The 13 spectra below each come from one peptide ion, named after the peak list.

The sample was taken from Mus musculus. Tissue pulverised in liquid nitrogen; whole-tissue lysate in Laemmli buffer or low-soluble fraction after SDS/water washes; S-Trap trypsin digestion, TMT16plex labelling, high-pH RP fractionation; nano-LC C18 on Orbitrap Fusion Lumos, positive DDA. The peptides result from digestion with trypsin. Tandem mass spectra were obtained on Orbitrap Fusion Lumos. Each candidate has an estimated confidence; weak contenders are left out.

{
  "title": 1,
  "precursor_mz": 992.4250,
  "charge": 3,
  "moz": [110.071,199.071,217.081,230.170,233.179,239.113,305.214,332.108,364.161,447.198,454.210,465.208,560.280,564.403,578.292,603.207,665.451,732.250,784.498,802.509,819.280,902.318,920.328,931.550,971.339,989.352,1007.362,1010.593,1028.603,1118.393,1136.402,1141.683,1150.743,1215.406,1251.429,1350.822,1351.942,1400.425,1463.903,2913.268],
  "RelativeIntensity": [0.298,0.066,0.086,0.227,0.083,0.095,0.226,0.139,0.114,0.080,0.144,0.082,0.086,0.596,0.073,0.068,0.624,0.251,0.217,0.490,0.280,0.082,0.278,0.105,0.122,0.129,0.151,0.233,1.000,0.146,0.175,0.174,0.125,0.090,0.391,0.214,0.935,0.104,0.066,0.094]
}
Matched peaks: 564.40 y2 +IK[+304.2071] | 665.45 y3 +T | 802.51 y4 +H | 931.55 y5 +E | 1028.60 y6 +P | 1141.68 y7 +L | 454.21 b1 +[+304.2071]-C[+45.9877] | 603.21 b2 +C[+45.9877] | 732.25 b3 +E | 819.28 b4 +S | 920.33 b5 +T | 1007.36 b6 +S | 1136.40 b7 +E | 1251.43 b8 +D | 1400.43 b9 +C[+45.9877] | 784.50 y4-H2O | 1010.59 y6-H2O | 902.32 b5-H2O | 989.35 b6-H2O | 1118.39 b7-H2O | 199.07 internal ES-H2O | 217.08 internal ES | 239.11 internal HT | 332.11 internal SED | 364.16 internal PEH | 465.21 internal PEHT | 578.29 internal PEHTI | 110.07 immonium H | 305.21 cleaved tag
Peptide: [+304.2071]-C[+45.9877]C[+45.9877]ESTSEDC[+45.9877]M[+15.9949]ASELPEHTIK[+304.2071] [90%]
Protein match: Vitamin D-binding protein (Gc, P21614)
Location: 265-284

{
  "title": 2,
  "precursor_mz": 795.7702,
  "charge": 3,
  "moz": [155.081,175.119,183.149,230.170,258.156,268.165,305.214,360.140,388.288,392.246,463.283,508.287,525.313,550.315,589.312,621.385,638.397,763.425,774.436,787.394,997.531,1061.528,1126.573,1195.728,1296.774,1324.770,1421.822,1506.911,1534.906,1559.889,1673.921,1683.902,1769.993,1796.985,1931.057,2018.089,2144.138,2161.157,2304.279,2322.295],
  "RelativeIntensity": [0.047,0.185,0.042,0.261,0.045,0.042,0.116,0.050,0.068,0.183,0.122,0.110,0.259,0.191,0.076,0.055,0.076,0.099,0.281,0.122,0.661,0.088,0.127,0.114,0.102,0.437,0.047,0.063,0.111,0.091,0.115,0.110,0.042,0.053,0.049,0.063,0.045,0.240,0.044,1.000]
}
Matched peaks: 175.12 y1 +R | 589.31 y5 | 1061.53 y9 | 997.53 y15++ | 392.25 b1 +[+304.2071]-S | 463.28 b2 +A | 550.32 b3 +S | 763.43 b5 +VN | 1195.73 b6 +K[+304.2071] | 1324.77 b7 +E | 1421.82 b8 +P | 1534.91 b9 +I | 1683.90 b10 +C[+45.9877] | 1796.99 b11 +L | 258.16 y2-CH4SO | 525.31 y5-CH4SO | 638.40 y6-CH4SO | 787.39 y7-CH4SO | 1126.57 y10-CH4SO | 1296.77 a7 | 1506.91 a9 | 774.44 parent-CH4SO+++ | 155.08 internal PG | 268.17 internal LPG | 360.14 internal PIC[+45.9877] | 305.21 cleaved tag
Peptide: [+304.2071]-SASVNK[+304.2071]EPIC[+45.9877]LPGIM[+15.9949]R [90%]
Protein match: LIM domain only 7 (Lmo7, A0AAQ4VMW3)
Location: 1528-1543

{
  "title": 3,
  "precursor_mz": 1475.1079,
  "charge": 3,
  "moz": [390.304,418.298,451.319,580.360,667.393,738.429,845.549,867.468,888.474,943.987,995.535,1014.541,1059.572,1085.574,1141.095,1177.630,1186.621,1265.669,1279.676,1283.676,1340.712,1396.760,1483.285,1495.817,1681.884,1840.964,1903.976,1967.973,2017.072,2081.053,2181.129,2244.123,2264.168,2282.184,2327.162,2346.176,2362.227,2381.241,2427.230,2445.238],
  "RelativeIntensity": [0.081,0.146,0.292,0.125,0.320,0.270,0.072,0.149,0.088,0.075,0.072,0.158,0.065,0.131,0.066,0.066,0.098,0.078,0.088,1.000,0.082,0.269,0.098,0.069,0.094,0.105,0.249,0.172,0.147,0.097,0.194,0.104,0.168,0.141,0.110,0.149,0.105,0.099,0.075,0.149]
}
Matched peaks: 451.32 y1 +K[TMTpro] | 580.36 y2 +E | 667.39 y3 +S | 738.43 y4 +A | 867.47 y5 +E | 1014.54 y6 +F | 1085.57 y7 +A | 1186.62 y8 +T | 1283.68 y9 +P | 1396.76 y10 +L | 1495.82 y11 +V | 1681.88 y13 +GE | 418.30 b1 +[TMTpro]-L | 845.55 b5 | 1967.97 b15 | 2081.05 b16 +I | 2244.12 b17 +Y | 1265.67 y9-H2O | 1903.98 b15-CH4SO | 2017.07 b16-CH4SO | 2327.16 b18-H2O | 2427.23 b19-NH3 | 390.30 a1
Peptide: [TMTpro]-LGTIRPSSTVM[Oxidation]NM[Oxidation]NEIYTVLGQGEVLPTAFEASEK[TMTpro] [99%]
Molecular formula: C181[13C]14H318N44[15N]4O63S2
Theoretical neutral mass: 4422.2948 Da
Mass error: +1.6 ppm
Protein match: Tubulointerstitial nephritis antigen-like (Tinagl1, Q99JR5)
Location: 177-211
Order taken from the database: G2-R5, P6-E15, T18-Q22, G23-E24

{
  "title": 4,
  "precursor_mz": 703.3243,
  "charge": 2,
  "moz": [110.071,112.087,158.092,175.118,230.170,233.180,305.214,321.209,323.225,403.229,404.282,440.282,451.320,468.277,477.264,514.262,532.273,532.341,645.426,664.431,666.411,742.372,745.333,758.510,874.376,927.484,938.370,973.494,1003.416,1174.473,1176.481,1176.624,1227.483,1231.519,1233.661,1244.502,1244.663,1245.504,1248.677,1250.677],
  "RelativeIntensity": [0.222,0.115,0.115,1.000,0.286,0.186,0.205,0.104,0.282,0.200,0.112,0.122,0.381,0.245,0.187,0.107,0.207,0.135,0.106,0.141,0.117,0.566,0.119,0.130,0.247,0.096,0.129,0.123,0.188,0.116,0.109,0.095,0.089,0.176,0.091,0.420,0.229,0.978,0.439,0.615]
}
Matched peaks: 175.12 y1 +R | 403.23 y3 +LD | 532.27 y4 +E | 938.37 y7 +C[+45.9877]QE | 468.28 b1 +[+304.2071]-Y | 745.33 b3 +C[+45.9877]Q | 874.38 b4 +E | 1003.42 b5 +E | 1231.52 b7 +LD | 158.09 y1-NH3 | 514.26 y4-H2O | 440.28 a1 | 112.09 immonium R-NH3 | 305.21 cleaved tag
Peptide: [+304.2071]-YC[+45.9877]QEELDR [90%]

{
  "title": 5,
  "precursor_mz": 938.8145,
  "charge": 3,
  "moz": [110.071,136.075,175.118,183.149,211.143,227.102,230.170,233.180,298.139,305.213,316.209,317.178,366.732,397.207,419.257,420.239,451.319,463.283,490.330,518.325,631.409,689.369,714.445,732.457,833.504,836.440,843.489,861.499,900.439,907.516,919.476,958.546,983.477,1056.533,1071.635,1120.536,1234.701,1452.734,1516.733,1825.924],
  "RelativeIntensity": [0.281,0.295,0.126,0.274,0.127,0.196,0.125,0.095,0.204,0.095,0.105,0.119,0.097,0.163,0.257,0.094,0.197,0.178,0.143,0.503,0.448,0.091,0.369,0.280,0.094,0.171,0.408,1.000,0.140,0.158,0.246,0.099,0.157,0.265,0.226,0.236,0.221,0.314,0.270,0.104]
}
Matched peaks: 175.12 y1 +R | 900.44 y7 | 419.26 b1 +[TMTpro]-N | 518.33 b2 +V | 631.41 b3 +I | 732.46 b4 +T | 861.50 b5 +E | 958.55 b6 +P | 1071.64 b7 +I | 1234.70 b8 +Y | 689.37 y6-CH4SO | 836.44 y7-CH4SO | 983.48 y8-CH4SO | 1120.54 y9-CH4SO | 1516.73 y13-CH4SO | 714.45 b4-H2O | 843.49 b5-H2O | 490.33 a2 | 833.50 a5 | 183.15 internal PI-CO | 211.14 internal PI | 227.10 internal EP | 298.14 internal PEA | 397.21 internal PEAV | 110.07 immonium H | 136.08 immonium Y | 305.21 cleaved tag
Peptide: [TMTpro]-NVITEPIYPEAVHM[Oxidation]FAVNM[Oxidation]FR [99%]
Molecular formula: C122[13C]7H197N29[15N]2O35S2
Theoretical neutral mass: 2813.4205 Da
Mass error: +0.4 ppm
Protein match: Serine/threonine-protein phosphatase 2A 56 kDa regulatory subunit gamma isoform (Ppp2r5c, Q60996)
Location: 85-105
Order taken from the database: P9-M14, F15-F20

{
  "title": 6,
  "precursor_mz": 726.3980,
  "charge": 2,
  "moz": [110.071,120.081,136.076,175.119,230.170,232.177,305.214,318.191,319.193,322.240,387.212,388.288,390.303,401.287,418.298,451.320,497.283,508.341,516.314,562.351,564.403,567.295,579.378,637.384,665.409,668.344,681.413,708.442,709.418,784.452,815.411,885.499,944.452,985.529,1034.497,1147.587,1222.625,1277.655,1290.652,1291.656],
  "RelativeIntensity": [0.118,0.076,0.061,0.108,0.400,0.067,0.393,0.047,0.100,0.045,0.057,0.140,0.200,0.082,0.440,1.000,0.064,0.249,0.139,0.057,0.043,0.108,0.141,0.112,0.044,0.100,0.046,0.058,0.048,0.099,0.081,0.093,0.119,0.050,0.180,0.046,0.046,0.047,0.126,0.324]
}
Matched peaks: 451.32 y1 +K[+304.2071] | 508.34 y2 +G | 637.38 y3 +E | 784.45 y4 +F | 885.50 y5 +T | 1034.50 y6 +C[+45.9877] | 418.30 b1 +[+304.2071]-I | 567.30 b2 +C[+45.9877] | 668.34 b3 +T | 815.41 b4 +F | 944.45 b5 +E | 390.30 a1 | 120.08 immonium F | 305.21 cleaved tag
Peptide: [+304.2071]-IC[+45.9877]TFEGK[+304.2071] [90%]
Protein match: EPM2A-interacting protein 1 (Epm2aip1, Q8VEH5)
Location: 413-419

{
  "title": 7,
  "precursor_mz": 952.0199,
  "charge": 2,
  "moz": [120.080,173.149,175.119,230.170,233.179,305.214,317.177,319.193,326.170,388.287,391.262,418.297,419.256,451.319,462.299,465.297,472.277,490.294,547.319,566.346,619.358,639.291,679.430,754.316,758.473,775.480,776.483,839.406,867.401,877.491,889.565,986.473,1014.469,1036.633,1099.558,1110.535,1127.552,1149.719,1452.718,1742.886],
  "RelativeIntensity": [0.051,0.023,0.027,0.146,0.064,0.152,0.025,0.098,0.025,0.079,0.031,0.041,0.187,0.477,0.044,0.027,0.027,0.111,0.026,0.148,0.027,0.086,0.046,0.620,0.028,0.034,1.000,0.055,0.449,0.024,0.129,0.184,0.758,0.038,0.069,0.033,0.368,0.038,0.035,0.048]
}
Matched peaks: 451.32 y1 +K[+304.2071] | 566.35 y2 +D | 679.43 y3 +L | 776.48 y4 +P | 889.57 y5 +I | 1036.63 y6 +F | 1149.72 y7 +L | 419.26 b1 +[+304.2071]-N | 490.29 b2 +A | 639.29 b3 +C[+45.9877] | 754.32 b4 +D | 867.40 b5 +L | 1014.47 b6 +F | 1127.55 b7 +I | 1452.72 b10 +PLD | 758.47 y4-H2O | 1110.54 b7-NH3 | 391.26 a1 | 462.30 a2 | 839.41 a5 | 986.47 a6 | 1099.56 a7 | 326.17 internal PLD | 120.08 immonium F | 305.21 cleaved tag
Peptide: [+304.2071]-NAC[+45.9877]DLFIPLDK[+304.2071] [90%]
Protein match: Peroxisomal membrane protein 11B (Pex11b, Q9Z210)
Location: 214-224

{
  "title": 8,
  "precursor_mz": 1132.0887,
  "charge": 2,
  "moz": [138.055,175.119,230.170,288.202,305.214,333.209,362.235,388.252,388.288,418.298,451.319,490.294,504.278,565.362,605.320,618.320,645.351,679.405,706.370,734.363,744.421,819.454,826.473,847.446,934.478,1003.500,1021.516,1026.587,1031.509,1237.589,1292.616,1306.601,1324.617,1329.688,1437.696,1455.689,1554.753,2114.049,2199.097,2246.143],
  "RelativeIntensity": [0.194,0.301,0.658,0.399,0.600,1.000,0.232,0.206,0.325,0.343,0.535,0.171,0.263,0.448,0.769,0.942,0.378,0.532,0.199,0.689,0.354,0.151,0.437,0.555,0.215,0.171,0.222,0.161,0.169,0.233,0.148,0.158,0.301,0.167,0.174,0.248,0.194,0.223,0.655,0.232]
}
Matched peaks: 451.32 y1 +K[TMTpro] | 565.36 y2 +N | 679.41 y3 +N | 826.47 y4 +F | 1026.59 y6 +SL | 1329.69 y9 +SSE | 362.24 b1 +[TMTpro]-G | 490.29 b2 +Q | 605.32 b3 +D | 734.36 b4 +E | 847.45 b5 +L | 934.48 b6 +S | 1021.52 b7 +S | 1237.59 b9 +SE | 1324.62 b10 +S | 1437.70 b11 +L | 1003.50 b7-H2O | 1306.60 b10-H2O | 706.37 a4 | 819.45 a5 | 305.21 cleaved tag
Peptide: [TMTpro]-GQDELSSSESLFNNK[TMTpro] [99%]
Molecular formula: C84[13C]14H157N21[15N]4O35
Theoretical neutral mass: 2262.1625 Da
Mass error: +0.2 ppm
Protein match: Interferon activated gene 203 (Ifi203, E9QAN9)
Location: 105-119
Order taken from the database: S8-E9

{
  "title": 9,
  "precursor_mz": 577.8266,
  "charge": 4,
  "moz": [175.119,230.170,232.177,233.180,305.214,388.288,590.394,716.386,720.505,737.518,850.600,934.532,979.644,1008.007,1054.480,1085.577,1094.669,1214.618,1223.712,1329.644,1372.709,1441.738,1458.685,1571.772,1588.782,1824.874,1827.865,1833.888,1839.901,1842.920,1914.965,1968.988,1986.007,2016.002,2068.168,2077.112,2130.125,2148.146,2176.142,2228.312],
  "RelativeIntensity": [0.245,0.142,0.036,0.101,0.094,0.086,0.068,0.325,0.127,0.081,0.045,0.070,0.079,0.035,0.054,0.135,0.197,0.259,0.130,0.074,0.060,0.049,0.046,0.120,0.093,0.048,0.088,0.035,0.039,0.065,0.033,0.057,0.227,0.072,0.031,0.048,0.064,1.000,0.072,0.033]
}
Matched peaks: 175.12 y1 +R | 720.51 y3 +LK[+304.2071] | 1085.58 y6 +C[+45.9877]SE | 1214.62 y7 +E | 1329.64 y8 +D | 1458.69 y9 +E | 1571.77 y10 +L | 737.52 b1 +[+304.2071]-K[+304.2071] | 850.60 b2 +L | 979.64 b3 +E | 1094.67 b4 +D | 1223.71 b5 +E | 1372.71 b6 +C[+45.9877] | 1588.78 b8 +SE | 590.39 y2-NH3 | 1441.74 b7-H2O | 305.21 cleaved tag
Peptide: [+304.2071]-K[+304.2071]LEDEC[+45.9877]SELK[+304.2071]R [90%]
Protein match: Myosin-7 (Myh7, Q91Z83)
Location: 942-952

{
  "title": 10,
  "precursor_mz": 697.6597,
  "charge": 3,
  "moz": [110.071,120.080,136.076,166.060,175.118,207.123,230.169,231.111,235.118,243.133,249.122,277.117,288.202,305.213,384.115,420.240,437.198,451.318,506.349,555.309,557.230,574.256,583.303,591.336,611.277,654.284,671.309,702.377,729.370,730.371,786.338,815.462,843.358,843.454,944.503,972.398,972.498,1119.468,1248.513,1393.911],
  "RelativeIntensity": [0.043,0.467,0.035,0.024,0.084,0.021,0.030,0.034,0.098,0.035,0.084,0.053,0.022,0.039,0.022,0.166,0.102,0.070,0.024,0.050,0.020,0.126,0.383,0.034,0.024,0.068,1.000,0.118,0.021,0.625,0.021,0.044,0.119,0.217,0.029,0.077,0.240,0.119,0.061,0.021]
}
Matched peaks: 175.12 y1 +R | 288.20 y2 +L | 437.20 y3 +C[+45.9877] | 574.26 y4 +H | 671.31 y5 +P | 786.34 y6 +D | 843.36 y7 +G | 972.40 y8 +E | 1119.47 y9 +F | 1248.51 y10 +E | 420.24 b1 +[+304.2071]-D | 583.30 b2 +Y | 730.37 b3 +F | 843.45 b4 +L | 972.50 b5 +E | 557.23 y4-NH3 | 654.28 y5-NH3 | 555.31 a2 | 702.38 a3 | 815.46 a4 | 944.50 a5 | 207.12 internal PH-CO | 235.12 internal PH | 243.13 internal LE | 249.12 internal EF-CO | 277.12 internal EF | 384.12 internal PHC[+45.9877] | 110.07 immonium H | 120.08 immonium F | 136.08 immonium Y | 305.21 cleaved tag
Peptide: [+304.2071]-DYFLEFEGDPHC[+45.9877]LR [90%]
Protein match: Guanine nucleotide-binding protein subunit alpha-13 (Gna13, P27601)
Location: 307-320

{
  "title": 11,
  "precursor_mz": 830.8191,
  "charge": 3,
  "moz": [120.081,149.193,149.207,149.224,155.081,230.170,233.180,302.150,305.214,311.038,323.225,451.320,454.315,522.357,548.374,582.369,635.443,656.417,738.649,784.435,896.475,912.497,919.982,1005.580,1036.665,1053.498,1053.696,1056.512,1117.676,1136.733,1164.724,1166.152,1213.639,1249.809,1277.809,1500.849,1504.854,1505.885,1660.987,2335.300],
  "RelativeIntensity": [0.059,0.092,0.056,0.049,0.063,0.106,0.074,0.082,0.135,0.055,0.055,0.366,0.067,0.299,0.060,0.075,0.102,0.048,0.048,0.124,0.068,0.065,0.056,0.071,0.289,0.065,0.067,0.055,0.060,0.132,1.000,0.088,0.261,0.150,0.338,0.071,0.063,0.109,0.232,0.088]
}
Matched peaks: 451.32 y1 +K[+304.2071] | 522.36 y2 +A | 635.44 y3 +L | 784.44 y4 +C[+45.9877] | 912.50 y5 +Q | 1213.64 y8 +PGF | 454.32 b3++ +[+304.2071]-K[+304.2071]GL | 1036.67 b4 +E | 1164.72 b5 +Q | 1277.81 b6 +I | 1136.73 a5 | 1249.81 a6 | 155.08 internal PG | 302.15 internal PGF | 120.08 immonium F | 305.21 cleaved tag
Peptide: [+304.2071]-K[+304.2071]GLEQIPGFQC[+45.9877]LAK[+304.2071] [90%]
Protein match: Serine hydrolase RBBP9 (Rbbp9, O88851)
Location: 29-42

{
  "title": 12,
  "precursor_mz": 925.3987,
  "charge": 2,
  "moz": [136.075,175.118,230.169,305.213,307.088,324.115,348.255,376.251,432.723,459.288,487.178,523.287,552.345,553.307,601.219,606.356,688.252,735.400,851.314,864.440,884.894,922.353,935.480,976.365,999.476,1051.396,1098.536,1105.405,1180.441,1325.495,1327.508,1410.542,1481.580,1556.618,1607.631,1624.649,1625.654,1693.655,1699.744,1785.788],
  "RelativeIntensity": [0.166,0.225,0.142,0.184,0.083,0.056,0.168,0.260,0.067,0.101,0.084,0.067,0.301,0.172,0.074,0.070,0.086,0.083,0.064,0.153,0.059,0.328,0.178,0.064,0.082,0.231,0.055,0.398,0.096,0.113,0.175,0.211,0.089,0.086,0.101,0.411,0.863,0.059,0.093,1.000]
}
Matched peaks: 175.12 y1 +R | 324.12 y2 +C[+45.9877] | 487.18 y3 +Y | 601.22 y4 +N | 688.25 y5 +S | 851.31 y6 +Y | 922.35 y7 +A | 1051.40 y8 +E | 1180.44 y9 +E | 1327.51 y10 +F | 376.25 b1 +[+304.2071]-A | 523.29 b2 +M[+15.9949] | 999.48 b6 | 307.09 y2-NH3 | 1410.54 y11-CH4SO | 459.29 b2-CH4SO | 606.36 b3-CH4SO | 735.40 b4-CH4SO | 864.44 b5-CH4SO | 935.48 b6-CH4SO | 1098.54 b7-CH4SO | 348.26 a1 | 136.08 immonium Y | 305.21 cleaved tag
Peptide: [+304.2071]-AM[+15.9949]FEEAYSNYC[+45.9877]R [90%]
Protein match: Atypical kinase COQ8A, mitochondrial (Coq8a, Q60936)
Location: 628-639

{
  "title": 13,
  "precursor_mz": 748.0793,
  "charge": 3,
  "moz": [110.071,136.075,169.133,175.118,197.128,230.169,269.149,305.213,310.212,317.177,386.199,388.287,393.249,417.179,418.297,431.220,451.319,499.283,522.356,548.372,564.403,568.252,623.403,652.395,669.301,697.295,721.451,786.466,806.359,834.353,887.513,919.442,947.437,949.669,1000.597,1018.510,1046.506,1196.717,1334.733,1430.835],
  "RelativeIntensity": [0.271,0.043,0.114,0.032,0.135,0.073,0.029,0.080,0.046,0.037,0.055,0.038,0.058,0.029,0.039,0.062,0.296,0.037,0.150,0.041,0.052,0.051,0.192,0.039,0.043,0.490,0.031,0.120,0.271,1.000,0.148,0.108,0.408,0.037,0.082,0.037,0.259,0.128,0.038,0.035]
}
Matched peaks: 451.32 y1 +K[+304.2071] | 522.36 y2 +A | 623.40 y3 +T | 786.47 y4 +Y | 887.51 y5 +T | 1000.60 y6 +L | 1196.72 y8 +PV | 568.25 b2 +[+304.2071]-C[+45.9877]N | 697.30 b3 +E | 834.35 b4 +H | 947.44 b5 +L | 1046.51 b6 +V | 669.30 a3 | 806.36 a4 | 919.44 a5 | 1018.51 a6 | 169.13 internal VP-CO | 197.13 internal VP | 310.21 internal LVP | 110.07 immonium H | 136.08 immonium Y | 305.21 cleaved tag
Peptide: [+304.2071]-C[+45.9877]NEHLVPVLTYTAK[+304.2071] [90%]
Protein match: Titin (Ttn, A2ASS6)
Location: 16418-16431